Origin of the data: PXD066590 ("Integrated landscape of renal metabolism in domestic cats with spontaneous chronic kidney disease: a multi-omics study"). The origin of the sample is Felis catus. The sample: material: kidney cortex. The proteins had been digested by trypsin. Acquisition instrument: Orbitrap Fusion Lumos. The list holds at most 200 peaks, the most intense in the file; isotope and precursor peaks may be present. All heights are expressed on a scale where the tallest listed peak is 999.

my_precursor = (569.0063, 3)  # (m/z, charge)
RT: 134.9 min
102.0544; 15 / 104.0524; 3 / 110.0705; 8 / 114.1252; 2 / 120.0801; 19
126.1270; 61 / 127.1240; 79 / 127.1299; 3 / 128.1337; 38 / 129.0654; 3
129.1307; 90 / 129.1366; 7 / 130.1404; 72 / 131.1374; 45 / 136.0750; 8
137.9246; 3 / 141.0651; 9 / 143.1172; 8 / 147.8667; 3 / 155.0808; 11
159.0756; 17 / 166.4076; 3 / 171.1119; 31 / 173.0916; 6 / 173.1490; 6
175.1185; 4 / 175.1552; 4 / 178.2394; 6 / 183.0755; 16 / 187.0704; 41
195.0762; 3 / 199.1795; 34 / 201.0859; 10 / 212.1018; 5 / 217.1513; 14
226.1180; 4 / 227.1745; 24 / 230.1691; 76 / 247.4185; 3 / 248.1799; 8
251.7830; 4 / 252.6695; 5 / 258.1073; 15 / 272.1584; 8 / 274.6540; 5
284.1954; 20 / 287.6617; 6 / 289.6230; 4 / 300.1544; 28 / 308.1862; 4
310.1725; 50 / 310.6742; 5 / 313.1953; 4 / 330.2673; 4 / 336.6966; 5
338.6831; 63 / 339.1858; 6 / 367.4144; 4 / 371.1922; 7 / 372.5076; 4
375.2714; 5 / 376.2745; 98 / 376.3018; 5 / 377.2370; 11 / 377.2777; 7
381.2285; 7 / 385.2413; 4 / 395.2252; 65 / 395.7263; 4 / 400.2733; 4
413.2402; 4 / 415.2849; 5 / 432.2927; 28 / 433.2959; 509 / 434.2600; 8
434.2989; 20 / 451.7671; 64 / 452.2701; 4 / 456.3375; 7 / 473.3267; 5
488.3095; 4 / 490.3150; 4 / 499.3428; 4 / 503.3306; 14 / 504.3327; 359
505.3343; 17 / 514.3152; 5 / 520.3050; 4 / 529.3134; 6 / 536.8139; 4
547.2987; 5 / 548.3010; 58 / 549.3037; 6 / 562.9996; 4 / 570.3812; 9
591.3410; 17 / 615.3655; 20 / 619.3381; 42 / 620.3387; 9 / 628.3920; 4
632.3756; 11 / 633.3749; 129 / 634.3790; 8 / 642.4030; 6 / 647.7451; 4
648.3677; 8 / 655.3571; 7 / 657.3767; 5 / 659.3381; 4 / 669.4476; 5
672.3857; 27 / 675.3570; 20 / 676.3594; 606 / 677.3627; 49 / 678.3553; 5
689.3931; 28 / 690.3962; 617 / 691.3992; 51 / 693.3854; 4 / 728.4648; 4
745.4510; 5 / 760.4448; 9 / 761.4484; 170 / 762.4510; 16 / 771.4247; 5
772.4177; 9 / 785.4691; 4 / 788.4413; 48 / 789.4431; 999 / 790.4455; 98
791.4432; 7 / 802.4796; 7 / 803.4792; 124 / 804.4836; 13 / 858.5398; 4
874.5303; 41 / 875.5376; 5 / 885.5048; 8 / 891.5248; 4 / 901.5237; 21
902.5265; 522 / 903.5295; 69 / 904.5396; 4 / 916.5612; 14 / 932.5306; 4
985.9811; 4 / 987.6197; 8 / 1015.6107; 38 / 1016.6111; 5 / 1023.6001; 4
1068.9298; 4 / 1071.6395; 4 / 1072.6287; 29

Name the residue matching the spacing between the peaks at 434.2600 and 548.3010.
The two peaks differ by 114.0410; this matches asparagine (N), residue mass 114.0429.

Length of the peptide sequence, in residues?
Residues: 13.

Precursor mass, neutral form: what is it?
1703.997 Da [(m/z − 1.00728) × 3].

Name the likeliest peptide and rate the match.
(tmt)-FGNAGLLLGEAGK(tmt) (prob. 99%)

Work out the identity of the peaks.
mz,ion
376.27,y1
433.30,y2
217.15,y2²⁺
504.33,y3
252.67,y3²⁺
633.37,y4
690.40,y5
803.48,y6
916.56,y7
377.24,b1
434.26,b2
548.30,b3
619.34,b4
676.36,b5
789.44,b6
902.53,b7
1015.61,b8
1072.63,b9
415.28,y2-H2O
615.37,y4-H2O
308.19,y4-H2O²⁺
672.39,y5-H2O
336.70,y5-H2O²⁺
785.47,y6-H2O
659.34,b5-NH3
772.42,b6-NH3
885.50,b7-NH3
520.31,a3
591.34,a4
648.37,a5
761.45,a6
874.53,a7
987.62,a8
563.00,p-H2O³⁺
129.07,internal-AG
143.12,internal-GL-CO
159.08,internal-GE-CO
171.11,internal-GL
173.09,internal-EA-CO
183.08,internal-EA-H2O
187.07,internal-GE
199.18,internal-LL-CO
201.09,internal-EA
227.17,internal-LL
258.11,internal-GEA
284.20,internal-GLL
300.15,internal-LGE
371.19,internal-LGEA
413.24,internal-LLGE
102.05,Imm-E
120.08,Imm-F
230.17,whole tag
126.13,reporter
127.12,reporter
127.13,reporter
128.13,reporter
129.13,reporter
129.14,reporter
130.14,reporter
131.14,reporter
377.28,y1 isotope
434.30,y2 isotope
505.33,y3 isotope
549.30,b3 isotope
620.34,b4 isotope
634.38,y4 isotope
677.36,b5 isotope
691.40,y5 isotope
762.45,a6 isotope
790.45,b6 isotope
791.44,b6 2nd isotope
804.48,y6 isotope
875.54,a7 isotope
903.53,b7 isotope
904.54,b7 2nd isotope
1016.61,b8 isotope

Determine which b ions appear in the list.
b1, b2, b3, b4, b5, b6, b7, b8 and b9.

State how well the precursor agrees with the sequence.
Calculated m/z: 569.0065; error: -0.3 ppm.

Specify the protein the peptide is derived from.
Very long-chain specific acyl-CoA dehydrogenase, mitochondrial (ACADVL, A0ABI7XNW4), residues 523 to 535.

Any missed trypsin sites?
It has none.